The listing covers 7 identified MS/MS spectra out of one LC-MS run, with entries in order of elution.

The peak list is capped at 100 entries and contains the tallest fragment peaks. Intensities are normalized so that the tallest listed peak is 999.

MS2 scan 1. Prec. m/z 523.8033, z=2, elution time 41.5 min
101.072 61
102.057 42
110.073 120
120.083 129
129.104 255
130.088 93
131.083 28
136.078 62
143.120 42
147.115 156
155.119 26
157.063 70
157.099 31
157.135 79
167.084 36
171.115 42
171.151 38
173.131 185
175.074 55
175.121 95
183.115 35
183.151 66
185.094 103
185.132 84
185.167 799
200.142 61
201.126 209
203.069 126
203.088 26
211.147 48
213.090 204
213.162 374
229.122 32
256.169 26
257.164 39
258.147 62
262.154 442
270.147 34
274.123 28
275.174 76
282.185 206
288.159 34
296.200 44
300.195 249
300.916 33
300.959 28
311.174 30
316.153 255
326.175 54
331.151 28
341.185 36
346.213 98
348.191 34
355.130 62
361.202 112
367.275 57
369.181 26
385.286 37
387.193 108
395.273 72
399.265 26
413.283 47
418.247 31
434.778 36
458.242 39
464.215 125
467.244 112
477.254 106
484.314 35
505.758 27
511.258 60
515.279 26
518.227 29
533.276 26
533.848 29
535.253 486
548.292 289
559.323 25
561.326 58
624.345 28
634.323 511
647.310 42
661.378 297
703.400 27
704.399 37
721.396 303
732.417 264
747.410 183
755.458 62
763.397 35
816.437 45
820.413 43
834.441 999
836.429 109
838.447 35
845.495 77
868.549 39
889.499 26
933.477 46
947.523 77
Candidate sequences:
1. VLSLVASDSR (secure)
Fragment ions: 175.121 is y1 +R; 262.154 is y2 +S; 464.215 is y4 +SD; 535.253 is y5 +A; 634.323 is y6 +V; 747.410 is y7 +L; 834.441 is y8 +S; 947.523 is y9 +L; 213.162 is b2 +VL; 300.195 is b3 +S; 413.283 is b4 +L; 518.227 is y5-NH3; 816.437 is y8-H2O; 282.185 is b3-H2O; 395.273 is b4-H2O; 185.167 is a2; 385.286 is a4; 143.120 is internal VA-CO; 171.115 is internal VA; 173.131 is internal LS-CO; 183.115 is internal LS-H2O; 201.126 is internal LS; 258.147 is internal VAS
Probably co-isolated: SDLAIAMAQK [z=2] - 147.115 is y1; 203.069 is b2; 275.174 is y2; 316.153 is b3; 346.213 is y3; 387.193 is b4; 477.254 is y4; 548.292 is y5; 661.378 is y6; 732.417 is y7

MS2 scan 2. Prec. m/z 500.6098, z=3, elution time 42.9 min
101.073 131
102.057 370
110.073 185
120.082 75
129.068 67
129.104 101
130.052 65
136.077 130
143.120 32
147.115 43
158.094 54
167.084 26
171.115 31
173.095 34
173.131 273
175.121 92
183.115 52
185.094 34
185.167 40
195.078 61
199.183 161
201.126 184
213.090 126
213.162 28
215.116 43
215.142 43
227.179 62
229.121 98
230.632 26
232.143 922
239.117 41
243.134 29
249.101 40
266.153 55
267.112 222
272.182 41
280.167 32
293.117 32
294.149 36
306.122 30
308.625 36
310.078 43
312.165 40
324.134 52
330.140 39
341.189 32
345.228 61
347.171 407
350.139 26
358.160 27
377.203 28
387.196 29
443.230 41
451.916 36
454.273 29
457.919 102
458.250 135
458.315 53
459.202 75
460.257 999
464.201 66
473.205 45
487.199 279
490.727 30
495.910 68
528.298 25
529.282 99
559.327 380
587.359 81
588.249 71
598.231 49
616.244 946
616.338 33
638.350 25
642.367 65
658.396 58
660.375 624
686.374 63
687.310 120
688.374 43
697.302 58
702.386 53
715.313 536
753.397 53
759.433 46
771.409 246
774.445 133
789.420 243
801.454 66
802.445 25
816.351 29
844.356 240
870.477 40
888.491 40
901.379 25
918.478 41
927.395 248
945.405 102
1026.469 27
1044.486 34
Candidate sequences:
1. GAPDKLFELASHSK (probable)
Protein: HAD-IC family P-type ATPase (KII88_06165, A0AB35FZG1)
Organism: Leuconostoc gelidum
Fragment ions: 147.115 is y1 +K; 529.282 is y5; 642.367 is y6 +L; 771.409 is y7 +E; 918.478 is y8 +F; 686.374 is y12++; 457.919 is y12+++; 129.068 is b2 +GA; 129.104 is y1-H2O; 753.397 is y7-H2O; 377.203 is y7-H2O++; 101.073 is a2; 102.057 is imm E; 110.073 is imm H; 120.082 is imm F; 458.250 is y12+++ M+1

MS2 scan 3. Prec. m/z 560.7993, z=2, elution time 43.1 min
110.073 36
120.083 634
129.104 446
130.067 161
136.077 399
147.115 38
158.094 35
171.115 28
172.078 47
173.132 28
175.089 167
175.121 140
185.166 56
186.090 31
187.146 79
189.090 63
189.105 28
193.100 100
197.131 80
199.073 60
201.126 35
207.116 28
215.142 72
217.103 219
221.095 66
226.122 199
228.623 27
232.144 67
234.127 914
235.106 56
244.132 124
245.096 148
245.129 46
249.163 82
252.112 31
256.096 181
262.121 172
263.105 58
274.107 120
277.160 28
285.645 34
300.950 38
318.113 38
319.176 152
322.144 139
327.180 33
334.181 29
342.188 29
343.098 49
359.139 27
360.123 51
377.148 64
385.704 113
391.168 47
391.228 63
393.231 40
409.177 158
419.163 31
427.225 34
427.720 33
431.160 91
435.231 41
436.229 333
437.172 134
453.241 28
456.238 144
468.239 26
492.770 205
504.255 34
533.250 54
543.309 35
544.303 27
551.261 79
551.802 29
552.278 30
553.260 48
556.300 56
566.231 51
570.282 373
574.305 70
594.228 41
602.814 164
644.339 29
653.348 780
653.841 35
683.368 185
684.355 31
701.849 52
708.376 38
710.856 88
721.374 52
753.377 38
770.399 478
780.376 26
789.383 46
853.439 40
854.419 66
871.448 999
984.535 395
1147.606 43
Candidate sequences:
1. (pyro)-QIDKPYFAR (probable)
Fragment ions: 175.121 is y1 +R; 393.231 is y3 +FA; 556.300 is y4 +Y; 653.348 is y5 +P; 327.180 is y5++; 391.228 is y6++ +K; 158.094 is y1-NH3; 207.116 is b2-H2O; 322.144 is b3-H2O; 197.131 is a2; 551.802 is prec-H2O++; 552.278 is prec-NH3++; 504.255 is internal DKPY; 120.083 is imm F; 136.077 is imm Y
Probably co-isolated: NFDTGYITSINHSGR [z=3] - 232.144 is y2; 262.121 is b2; 319.176 is y3; 377.148 is b3; 456.238 is y4; 570.282 is y5; 683.368 is y6; 770.399 is y7; 871.448 is y8; 984.535 is y9; 1147.606 is y10

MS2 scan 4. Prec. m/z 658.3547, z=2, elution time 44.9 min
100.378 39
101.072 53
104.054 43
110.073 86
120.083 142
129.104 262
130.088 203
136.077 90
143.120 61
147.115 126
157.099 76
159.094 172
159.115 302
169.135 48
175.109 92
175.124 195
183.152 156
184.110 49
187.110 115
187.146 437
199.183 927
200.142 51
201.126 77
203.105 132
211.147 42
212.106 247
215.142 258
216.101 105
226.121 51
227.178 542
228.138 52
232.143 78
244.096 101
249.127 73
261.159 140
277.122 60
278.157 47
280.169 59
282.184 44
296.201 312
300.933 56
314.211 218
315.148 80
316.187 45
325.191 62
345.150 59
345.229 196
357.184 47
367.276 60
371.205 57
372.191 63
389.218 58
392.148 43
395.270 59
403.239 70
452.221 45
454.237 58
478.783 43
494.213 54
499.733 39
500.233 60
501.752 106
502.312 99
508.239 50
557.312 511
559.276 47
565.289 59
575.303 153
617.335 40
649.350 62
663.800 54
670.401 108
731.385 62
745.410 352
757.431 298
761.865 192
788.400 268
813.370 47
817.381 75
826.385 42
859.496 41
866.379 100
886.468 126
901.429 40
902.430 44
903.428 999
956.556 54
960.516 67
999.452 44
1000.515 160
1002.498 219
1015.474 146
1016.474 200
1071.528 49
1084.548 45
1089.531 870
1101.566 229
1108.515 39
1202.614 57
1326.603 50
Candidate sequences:
1. TLTNESLPDIGR (secure)
Fragment ions: 175.124 is y1 +R; 232.143 is y2 +G; 345.229 is y3 +I; 557.312 is y5 +PD; 670.401 is y6 +L; 757.431 is y7 +S; 886.468 is y8 +E; 1000.515 is y9 +N; 1101.566 is y10 +T; 215.142 is b2 +TL; 316.187 is b3 +T; 559.276 is b5 +NE; 187.146 is a2; 649.350 is prec-H2O++
Probably co-isolated: TTGYVHGANNPIGIWQNK [z=3] - 147.115 is y1; 203.105 is b2; 261.159 is y2; 389.218 is y3; 575.303 is y4; 745.410 is y6; 901.429 is b9; 1015.474 is b10

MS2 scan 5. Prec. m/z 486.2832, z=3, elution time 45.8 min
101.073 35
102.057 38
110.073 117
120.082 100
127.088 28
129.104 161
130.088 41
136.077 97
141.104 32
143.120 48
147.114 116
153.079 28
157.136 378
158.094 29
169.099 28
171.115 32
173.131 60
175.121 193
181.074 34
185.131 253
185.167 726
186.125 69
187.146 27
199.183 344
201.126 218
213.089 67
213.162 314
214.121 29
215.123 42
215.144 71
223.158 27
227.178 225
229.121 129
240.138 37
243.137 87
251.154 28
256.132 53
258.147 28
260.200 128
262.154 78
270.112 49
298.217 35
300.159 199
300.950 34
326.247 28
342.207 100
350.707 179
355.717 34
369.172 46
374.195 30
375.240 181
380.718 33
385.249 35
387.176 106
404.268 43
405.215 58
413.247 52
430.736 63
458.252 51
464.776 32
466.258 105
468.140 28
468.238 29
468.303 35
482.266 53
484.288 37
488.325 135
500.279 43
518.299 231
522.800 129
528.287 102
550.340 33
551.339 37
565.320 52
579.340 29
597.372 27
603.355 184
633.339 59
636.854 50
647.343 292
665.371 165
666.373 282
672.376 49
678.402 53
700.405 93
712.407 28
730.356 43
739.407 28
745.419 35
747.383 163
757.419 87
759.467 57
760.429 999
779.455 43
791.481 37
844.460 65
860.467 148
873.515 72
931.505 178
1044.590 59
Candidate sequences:
1. LADILALNNDTKR (secure)
Fragment ions: 175.121 is y1 +R; 404.268 is y3 +TK; 633.339 is y5 +ND; 747.383 is y6 +N; 374.195 is y6++; 860.467 is y7 +L; 430.736 is y7++; 931.505 is y8 +A; 466.258 is y8++; 1044.590 is y9 +L; 522.800 is y9++; 579.340 is y10++ +I; 636.854 is y11++ +D; 672.376 is y12++ +A; 185.131 is b2 +LA; 300.159 is b3 +D; 413.247 is b4 +I; 597.372 is b6 +LA; 158.094 is y1-NH3; 730.356 is y6-NH3; 157.136 is a2; 385.249 is a4; 298.217 is internal ILA; 342.207 is internal DIL
Probably co-isolated: EKEILSGPDILSR [z=3] - 258.147 is b2; 262.154 is y2; 375.240 is y3; 488.325 is y4; 500.279 is b4; 603.355 is y5; 700.405 is y6; 757.419 is b7; 844.460 is y8

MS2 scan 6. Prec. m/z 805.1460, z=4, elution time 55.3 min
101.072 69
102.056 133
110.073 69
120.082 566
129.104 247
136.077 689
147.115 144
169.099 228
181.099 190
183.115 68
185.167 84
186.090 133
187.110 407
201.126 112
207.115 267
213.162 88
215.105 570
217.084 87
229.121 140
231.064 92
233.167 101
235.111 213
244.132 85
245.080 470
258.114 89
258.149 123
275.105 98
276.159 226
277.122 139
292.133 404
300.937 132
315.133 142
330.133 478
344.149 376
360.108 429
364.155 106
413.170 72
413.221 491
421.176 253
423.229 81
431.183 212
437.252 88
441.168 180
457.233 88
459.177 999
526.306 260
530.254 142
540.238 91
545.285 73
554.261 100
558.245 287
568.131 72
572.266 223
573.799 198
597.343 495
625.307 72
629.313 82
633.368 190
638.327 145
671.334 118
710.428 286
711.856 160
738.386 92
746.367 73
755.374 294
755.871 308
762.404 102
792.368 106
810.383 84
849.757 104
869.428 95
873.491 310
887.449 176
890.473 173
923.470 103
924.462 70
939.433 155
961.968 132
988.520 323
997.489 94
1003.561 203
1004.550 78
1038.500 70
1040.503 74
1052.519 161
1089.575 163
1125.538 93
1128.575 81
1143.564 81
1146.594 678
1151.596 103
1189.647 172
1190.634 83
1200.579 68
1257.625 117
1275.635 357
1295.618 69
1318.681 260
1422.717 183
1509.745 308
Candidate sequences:
1. VDDEVLFDKYAGQEVSFEGTDYLALHEK (secure)
Protein: Co-chaperonin GroES (groES, A0AB35G1H9)
Organism: Leuconostoc gelidum
Fragment ions: 147.115 is y1 +K; 276.159 is y2 +E; 413.221 is y3 +H; 207.115 is y3++; 526.306 is y4 +L; 597.343 is y5 +A; 710.428 is y6 +L; 873.491 is y7 +Y; 437.252 is y7++; 988.520 is y8 +D; 1089.575 is y9 +T; 545.285 is y9++; 1146.594 is y10 +G; 573.799 is y10++; 1275.635 is y11 +E; 638.327 is y11++; 1422.717 is y12 +F; 711.856 is y12++; 1509.745 is y13 +S; 755.374 is y13++; 869.428 is y15++ +EV; 961.968 is y17++ +GQ; 997.489 is y18++ +A; 1200.579 is y21++ +DKY; 849.757 is y22+++ +F; 887.449 is y23+++ +L; 215.105 is b2 +VD; 330.133 is b3 +D; 459.177 is b4 +E; 558.245 is b5 +V; 671.334 is b6 +L; 1295.618 is b11; 129.104 is y1-H2O; 258.149 is y2-H2O; 1128.575 is y10-H2O; 1257.625 is y11-H2O; 629.313 is y11-H2O++; 746.367 is y13-H2O++; 924.462 is y16-H2O++; 441.168 is b4-H2O; 540.238 is b5-H2O; 187.110 is a2; 431.183 is a4; 530.254 is a5; 185.167 is internal VL-CO; 186.090 is internal GQ; 201.126 is internal EV-CO; 213.162 is internal VL; 217.084 is internal TD; 229.121 is internal EV; 231.064 is internal DD; 235.111 is internal YA; 244.132 is internal DK; 245.080 is internal DE; 258.114 is internal QE; 277.122 is internal FE; 292.133 is internal YAG; 315.133 is internal GQE; 344.149 is internal DEV; 360.108 is internal DDE; 364.155 is internal SFE; 421.176 is internal SFEG; 457.233 is internal DEVL; 101.072 is imm Q; 102.056 is imm E; 110.073 is imm H; 120.082 is imm F; 136.077 is imm Y; 755.871 is y13++ M+1

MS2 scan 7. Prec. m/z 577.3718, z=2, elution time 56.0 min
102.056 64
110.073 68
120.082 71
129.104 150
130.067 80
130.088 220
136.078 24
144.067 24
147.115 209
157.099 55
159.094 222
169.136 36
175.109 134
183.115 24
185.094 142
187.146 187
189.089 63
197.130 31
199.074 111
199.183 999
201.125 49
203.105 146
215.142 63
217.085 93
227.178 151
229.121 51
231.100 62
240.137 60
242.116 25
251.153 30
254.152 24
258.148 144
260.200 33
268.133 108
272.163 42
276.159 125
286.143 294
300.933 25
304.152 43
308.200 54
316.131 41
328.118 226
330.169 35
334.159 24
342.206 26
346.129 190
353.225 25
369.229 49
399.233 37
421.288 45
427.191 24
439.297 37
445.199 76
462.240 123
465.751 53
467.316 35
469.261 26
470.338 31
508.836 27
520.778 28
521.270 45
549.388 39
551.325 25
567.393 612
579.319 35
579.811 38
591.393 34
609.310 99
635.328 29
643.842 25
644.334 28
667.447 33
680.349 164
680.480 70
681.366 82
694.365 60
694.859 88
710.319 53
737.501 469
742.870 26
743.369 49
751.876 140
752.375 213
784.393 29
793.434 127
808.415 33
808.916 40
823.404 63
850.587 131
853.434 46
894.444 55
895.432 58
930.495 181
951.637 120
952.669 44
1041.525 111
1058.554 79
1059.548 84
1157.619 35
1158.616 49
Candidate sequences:
1. TTTIGLPPILK (secure)
Protein: LysR family transcriptional regulator (KII88_06135, A0AB35G0J4)
Organism: Leuconostoc gelidum
Fragment ions: 147.115 is y1 +K; 260.200 is y2 +L; 470.338 is y4 +PI; 567.393 is y5 +P; 680.480 is y6 +L; 737.501 is y7 +G; 850.587 is y8 +I; 951.637 is y9 +T; 203.105 is b2 +TT; 304.152 is b3 +T; 129.104 is y1-H2O; 130.088 is y1-NH3; 467.316 is y9-H2O++; 185.094 is b2-H2O; 286.143 is b3-H2O; 399.233 is b4-H2O; 175.109 is a2; 276.159 is a3; 254.152 is internal TIG-H2O; 272.163 is internal TIG; 308.200 is internal LPP; 421.288 is internal LPPI
Probably co-isolated: LIDTEVQHLAFWEK [z=3] - 227.178 is b2; 342.206 is b3; 462.240 is y3; 609.310 is y4; 680.349 is y5; 793.434 is y6; 930.495 is y7; 1058.554 is y8; 1157.619 is y9

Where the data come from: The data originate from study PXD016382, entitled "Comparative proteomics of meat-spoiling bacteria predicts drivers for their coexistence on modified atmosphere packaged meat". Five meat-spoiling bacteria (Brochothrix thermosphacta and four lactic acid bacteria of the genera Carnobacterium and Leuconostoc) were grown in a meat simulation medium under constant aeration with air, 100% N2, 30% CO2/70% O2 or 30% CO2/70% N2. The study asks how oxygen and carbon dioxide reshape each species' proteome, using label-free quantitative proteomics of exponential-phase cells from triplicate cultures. Conditions of this sample: material: bacterial cells; medium: meat simulation medium; time: exponential growth phase. The digesting enzyme was trypsin. The spectra come from Q Exactive HF-X, and fragmentation was by HCD.